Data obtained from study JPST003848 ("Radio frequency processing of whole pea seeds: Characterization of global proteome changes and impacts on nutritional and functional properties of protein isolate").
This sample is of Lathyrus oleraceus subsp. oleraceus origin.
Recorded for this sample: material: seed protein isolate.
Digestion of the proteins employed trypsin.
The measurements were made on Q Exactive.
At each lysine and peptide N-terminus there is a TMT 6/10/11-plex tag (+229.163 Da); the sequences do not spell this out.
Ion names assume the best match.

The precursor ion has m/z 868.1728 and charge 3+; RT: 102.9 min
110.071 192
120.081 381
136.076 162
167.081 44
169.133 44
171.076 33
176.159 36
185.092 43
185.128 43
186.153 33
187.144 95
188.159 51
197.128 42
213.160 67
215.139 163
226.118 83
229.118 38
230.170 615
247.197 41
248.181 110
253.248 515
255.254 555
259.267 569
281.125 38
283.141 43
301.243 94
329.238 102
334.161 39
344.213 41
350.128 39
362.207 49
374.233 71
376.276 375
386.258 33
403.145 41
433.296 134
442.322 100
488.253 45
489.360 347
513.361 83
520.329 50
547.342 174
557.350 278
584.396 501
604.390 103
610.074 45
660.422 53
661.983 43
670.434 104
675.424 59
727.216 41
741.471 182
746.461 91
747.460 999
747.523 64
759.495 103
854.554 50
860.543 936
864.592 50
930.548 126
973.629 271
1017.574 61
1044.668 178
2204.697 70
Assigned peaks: 376.276 (y1) | 489.360 (y2) | 604.390 (y3) | 675.424 (y4) | 746.461 (y5) | 930.548 (y7) | 1017.574 (y8) | 329.238 (b1) | 442.322 (b2) | 513.361 (b3) | 584.396 (b4) | 747.460 (b5) | 860.543 (b6) | 973.629 (b7) | 1044.668 (b8) | 301.243 (a1) | 167.081 (int. SP-H2O) | 185.092 (int. SP) | 185.128 (int. IA) | 213.160 (int. VL) | 229.118 (int. DI) | 136.076 (imm Y) | 230.170 (whole tag)
Peptide: VIAAYLLAVLGGNTSPSAADIK
Certainty: high, 90%
Molecular formula: C113[13C]8H202N26[15N]2O34 | Calculated monoisotopic mass: 2601.5147 Da | Bond coverage: 15 of 21 | Precursor neutral mass: 2601.497 Da | Order not shown by the fragments: V9-T14, P16-S17